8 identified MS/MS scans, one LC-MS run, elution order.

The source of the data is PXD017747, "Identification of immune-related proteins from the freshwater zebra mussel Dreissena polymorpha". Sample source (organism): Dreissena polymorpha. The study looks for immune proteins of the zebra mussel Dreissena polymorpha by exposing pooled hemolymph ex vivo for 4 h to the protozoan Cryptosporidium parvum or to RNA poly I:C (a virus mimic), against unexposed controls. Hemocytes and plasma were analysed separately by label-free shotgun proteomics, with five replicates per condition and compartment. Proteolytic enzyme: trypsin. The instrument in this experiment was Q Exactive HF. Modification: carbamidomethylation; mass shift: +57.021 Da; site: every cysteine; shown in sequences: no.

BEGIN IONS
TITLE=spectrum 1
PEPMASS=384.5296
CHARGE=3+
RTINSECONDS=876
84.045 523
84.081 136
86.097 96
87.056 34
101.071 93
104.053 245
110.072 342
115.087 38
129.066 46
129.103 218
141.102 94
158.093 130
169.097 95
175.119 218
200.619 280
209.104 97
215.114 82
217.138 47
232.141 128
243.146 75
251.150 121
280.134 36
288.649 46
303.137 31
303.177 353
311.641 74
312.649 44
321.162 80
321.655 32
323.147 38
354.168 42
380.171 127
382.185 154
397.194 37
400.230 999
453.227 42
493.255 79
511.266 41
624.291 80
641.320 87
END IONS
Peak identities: 175.119 -> y1; 232.141 -> y2; 303.177 -> y3; 400.230 -> y4; 200.619 -> y4++; 453.227 -> b4; 624.291 -> b6; 312.649 -> b6++; 158.093 -> y1-NH3; 215.114 -> y2-NH3; 511.266 -> y5-NH3; 217.138 -> a2; 129.066 -> int(AG); 141.102 -> int(PA-CO); 169.097 -> int(PA); 209.104 -> int(HA); 251.150 -> int(LH); 323.147 -> int(HAN); 84.045 -> Q-NH3 immonium; 86.097 -> L/I immonium; 87.056 -> N immonium; 101.071 -> Q immonium; 104.053 -> M immonium; 110.072 -> H immonium
Potential peptides:
#1 MLHANGQPAGR, 99%
Precursor error: +0.4 ppm
Explained intensity: 77%
Observed mass: 1150.567 Da

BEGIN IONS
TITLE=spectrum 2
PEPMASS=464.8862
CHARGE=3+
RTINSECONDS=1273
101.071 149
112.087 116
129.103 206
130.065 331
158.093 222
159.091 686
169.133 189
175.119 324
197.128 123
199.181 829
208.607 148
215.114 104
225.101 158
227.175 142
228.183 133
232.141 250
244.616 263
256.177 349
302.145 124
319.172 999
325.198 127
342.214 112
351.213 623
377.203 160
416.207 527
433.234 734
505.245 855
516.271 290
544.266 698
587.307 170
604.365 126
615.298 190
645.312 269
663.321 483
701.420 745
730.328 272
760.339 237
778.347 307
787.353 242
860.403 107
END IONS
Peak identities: 175.119 -> y1; 232.141 -> y2; 319.172 -> y3; 663.321 -> y6; 778.347 -> y7; 256.177 -> b2; 416.207 -> b3; 208.607 -> b3++; 544.266 -> b4; 615.298 -> b5; 730.328 -> b6; 787.353 -> b7; 158.093 -> y1-NH3; 215.114 -> y2-NH3; 302.145 -> y3-NH3; 244.616 -> y4-NH3++; 645.312 -> y6-H2O; 760.339 -> y7-H2O; 228.183 -> a2; 516.271 -> a4; 587.307 -> a5; 101.071 -> Q immonium; 112.087 -> R-NH3 immonium; 159.091 -> W immonium
Potential peptides:
#1 RVCQADGTWSGR, 99%
Precursor error: +0.2 ppm
Explained intensity: 58%
Observed mass: 1391.637 Da

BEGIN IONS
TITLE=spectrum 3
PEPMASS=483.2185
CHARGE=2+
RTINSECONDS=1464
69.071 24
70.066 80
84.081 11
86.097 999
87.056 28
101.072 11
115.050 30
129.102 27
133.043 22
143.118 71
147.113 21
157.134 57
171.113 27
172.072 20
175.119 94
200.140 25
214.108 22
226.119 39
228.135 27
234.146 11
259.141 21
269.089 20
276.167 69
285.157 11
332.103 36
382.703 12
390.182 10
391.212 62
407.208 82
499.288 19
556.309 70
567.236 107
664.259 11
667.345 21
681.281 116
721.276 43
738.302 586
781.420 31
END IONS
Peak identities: 175.119 -> y1; 276.167 -> y2; 407.208 -> y3; 567.236 -> y4; 681.281 -> y5; 738.302 -> y6; 115.050 -> b2; 228.135 -> b3; 285.157 -> b4; 259.141 -> y2-NH3; 390.182 -> y3-NH3; 664.259 -> y5-NH3; 721.276 -> y6-NH3; 87.056 -> a2; 200.140 -> a3; 143.118 -> int(GI-CO); 171.113 -> int(GI); 172.072 -> int(GN); 332.103 -> int(GNC); 86.097 -> L/I immonium; 133.043 -> C(cam) immonium
Potential peptides:
#1 GGIGNCMTR, 99%
Precursor error: +0.6 ppm
Explained intensity: 82%
Source protein: Uncharacterized protein (DPMN_031324, A0A9D4RH80)
Observed mass: 964.422 Da

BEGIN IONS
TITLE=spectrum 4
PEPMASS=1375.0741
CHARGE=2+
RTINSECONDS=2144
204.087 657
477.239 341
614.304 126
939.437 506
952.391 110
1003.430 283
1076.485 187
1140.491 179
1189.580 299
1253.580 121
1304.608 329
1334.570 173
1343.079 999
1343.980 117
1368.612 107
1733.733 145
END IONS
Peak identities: 477.239 -> y4; 614.304 -> y5; 1003.430 -> y9; 1140.491 -> y10; 1253.580 -> y11; 1368.612 -> y12; 952.391 -> b9; 939.437 -> y9-CH4SO; 1189.580 -> y11-CH4SO; 1304.608 -> y12-CH4SO; 1343.079 -> p-CH4SO++
Potential peptides:
#1 SGIAEYSEDNAEDDLHGGM(+15.99)QHSQSR, 90%
Precursor error: +0.7 ppm
Explained intensity: 73%
Source protein: Uncharacterized protein (DPMN_117771, A0A9D4JPL9)
Observed mass: 2748.134 Da

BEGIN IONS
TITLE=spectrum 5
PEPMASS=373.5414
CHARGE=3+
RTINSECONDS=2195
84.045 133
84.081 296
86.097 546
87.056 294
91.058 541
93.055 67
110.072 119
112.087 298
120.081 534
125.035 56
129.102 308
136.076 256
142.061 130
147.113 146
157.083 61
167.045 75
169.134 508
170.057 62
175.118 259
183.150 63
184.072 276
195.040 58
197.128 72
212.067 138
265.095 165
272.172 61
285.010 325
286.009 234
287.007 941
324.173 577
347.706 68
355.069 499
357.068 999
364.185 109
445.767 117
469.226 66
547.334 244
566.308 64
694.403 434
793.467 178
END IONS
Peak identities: 147.113 -> y1; 547.334 -> y4; 694.403 -> y5; 347.706 -> y5++; 793.467 -> y6; 445.767 -> y7++; 129.102 -> y1-H2O; 212.067 -> b2-NH3; 87.056 -> a1; 84.081 -> K-NH3 immonium; 112.087 -> R-NH3 immonium; 120.081 -> F immonium
Potential peptides:
#1 NNPVFFRPK, 99%
Precursor error: -0.8 ppm
Explained intensity: 29%
Observed mass: 1117.602 Da

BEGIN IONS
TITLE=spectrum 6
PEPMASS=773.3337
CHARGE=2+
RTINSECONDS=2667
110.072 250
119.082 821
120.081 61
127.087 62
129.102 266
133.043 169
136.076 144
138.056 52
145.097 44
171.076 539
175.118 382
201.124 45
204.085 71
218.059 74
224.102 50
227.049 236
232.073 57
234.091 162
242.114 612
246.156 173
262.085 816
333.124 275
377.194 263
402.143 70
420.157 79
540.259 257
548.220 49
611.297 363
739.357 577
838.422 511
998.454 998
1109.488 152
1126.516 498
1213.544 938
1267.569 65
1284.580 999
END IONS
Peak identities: 175.118 -> y1; 246.156 -> y2; 377.194 -> y3; 540.259 -> y4; 611.297 -> y5; 739.357 -> y6; 838.422 -> y7; 998.454 -> y8; 1126.516 -> y9; 1213.544 -> y10; 1284.580 -> y11; 262.085 -> b2; 333.124 -> b3; 420.157 -> b4; 1109.488 -> y9-NH3; 402.143 -> b4-H2O; 234.091 -> a2; 232.073 -> int(CA); 133.043 -> C(cam) immonium; 136.076 -> Y immonium
Potential peptides:
#1 TCASQCVQAYMAR, 99%
Precursor error: -0.4 ppm
Explained intensity: 71%
Source protein: lysozyme (DPMN_110550, A0A9D4KC82)
Observed mass: 1544.653 Da

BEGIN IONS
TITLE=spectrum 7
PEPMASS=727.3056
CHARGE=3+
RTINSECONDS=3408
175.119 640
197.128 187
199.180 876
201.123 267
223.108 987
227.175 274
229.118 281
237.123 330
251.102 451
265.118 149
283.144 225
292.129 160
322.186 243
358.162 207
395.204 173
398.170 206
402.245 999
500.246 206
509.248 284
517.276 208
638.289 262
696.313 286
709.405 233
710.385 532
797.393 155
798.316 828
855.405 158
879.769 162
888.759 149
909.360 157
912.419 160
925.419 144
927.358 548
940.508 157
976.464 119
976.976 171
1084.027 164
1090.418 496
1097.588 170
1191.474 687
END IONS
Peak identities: 175.119 -> y1; 395.204 -> y3; 509.248 -> y4; 638.289 -> y5; 798.316 -> y6; 927.358 -> y7; 1090.418 -> y8; 1191.474 -> y9; 251.102 -> b2; 398.170 -> b3; 909.360 -> y7-H2O; 223.108 -> a2; 201.123 -> int(VT); 237.123 -> int(TY-CO); 265.118 -> int(TY); 292.129 -> int(YQ)
Potential peptides:
#1 SYFYQNSVTYECENGYR, 99%
Precursor error: -0.1 ppm
Explained intensity: 51%
Source protein: Sushi, von Willebrand factor type A, EGF and pentraxin domain-containing protein 1 (DPMN_082738, A0A9D3Y9T2)
Observed mass: 2178.895 Da

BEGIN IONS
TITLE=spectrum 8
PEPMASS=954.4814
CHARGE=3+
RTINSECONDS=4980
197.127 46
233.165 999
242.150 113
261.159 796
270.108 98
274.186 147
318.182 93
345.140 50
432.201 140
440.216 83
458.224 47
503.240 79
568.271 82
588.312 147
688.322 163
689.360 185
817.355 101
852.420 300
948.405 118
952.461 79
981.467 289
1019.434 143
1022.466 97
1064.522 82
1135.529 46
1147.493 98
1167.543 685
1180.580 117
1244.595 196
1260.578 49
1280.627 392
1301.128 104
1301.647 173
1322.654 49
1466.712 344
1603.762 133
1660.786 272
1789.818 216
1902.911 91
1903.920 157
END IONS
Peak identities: 274.186 -> y2; 588.312 -> y5; 689.360 -> y6; 852.420 -> y7; 981.467 -> y8; 1167.543 -> y9; 1280.627 -> y10; 1466.712 -> y11; 1603.762 -> y12; 1660.786 -> y13; 1789.818 -> y14; 1902.911 -> y15; 1180.580 -> y19++; 1244.595 -> y21++; 1301.128 -> y22++; 261.159 -> b2; 233.165 -> a2; 242.150 -> int(QL); 318.182 -> int(FLG); 345.140 -> int(TDQ); 458.224 -> int(TDQL); 1903.920 -> y15 M+1
Potential peptides:
#1 IFLGATDQLIEGHWIWEYTGQEVR, 99%
Precursor error: +1.4 ppm
Explained intensity: 77%
Source protein: C-type lectin domain-containing protein (DPMN_100978, A0A9D4LHW8)
Observed mass: 2860.422 Da